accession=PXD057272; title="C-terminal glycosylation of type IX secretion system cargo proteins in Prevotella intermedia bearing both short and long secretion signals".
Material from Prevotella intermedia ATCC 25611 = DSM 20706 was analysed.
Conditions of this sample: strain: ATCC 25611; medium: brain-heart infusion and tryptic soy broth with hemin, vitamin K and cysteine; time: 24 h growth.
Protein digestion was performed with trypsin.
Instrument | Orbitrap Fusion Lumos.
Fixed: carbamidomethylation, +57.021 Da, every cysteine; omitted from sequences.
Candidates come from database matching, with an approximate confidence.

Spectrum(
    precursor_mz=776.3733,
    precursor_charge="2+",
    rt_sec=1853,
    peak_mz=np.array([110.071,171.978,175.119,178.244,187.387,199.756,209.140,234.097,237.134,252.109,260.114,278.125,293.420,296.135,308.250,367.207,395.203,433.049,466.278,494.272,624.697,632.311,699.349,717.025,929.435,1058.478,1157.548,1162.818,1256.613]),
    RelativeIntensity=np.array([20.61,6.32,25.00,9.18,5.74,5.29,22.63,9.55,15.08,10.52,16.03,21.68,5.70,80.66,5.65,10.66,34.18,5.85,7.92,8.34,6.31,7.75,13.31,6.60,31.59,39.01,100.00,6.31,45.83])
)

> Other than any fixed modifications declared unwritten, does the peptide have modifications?
No, none to report.

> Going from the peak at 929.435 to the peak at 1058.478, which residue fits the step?
The match is glutamate (E): gap 129.043, residue mass 129.043.

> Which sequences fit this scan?
GTHVVETEYFVDR
Reliability: very high, 99%
Lower-ranked matches: none in contention

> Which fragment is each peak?
110.071 is imm H; 175.119 is y1; 209.140 is int(HV-CO); 237.134 is int(HV); 278.125 is b3-H2O; 296.135 is b3; 367.207 is a4; 395.203 is b4; 466.278 is a5; 494.272 is b5; 699.349 is y5; 929.435 is y7; 1058.478 is y8; 1157.548 is y9; 1256.613 is y10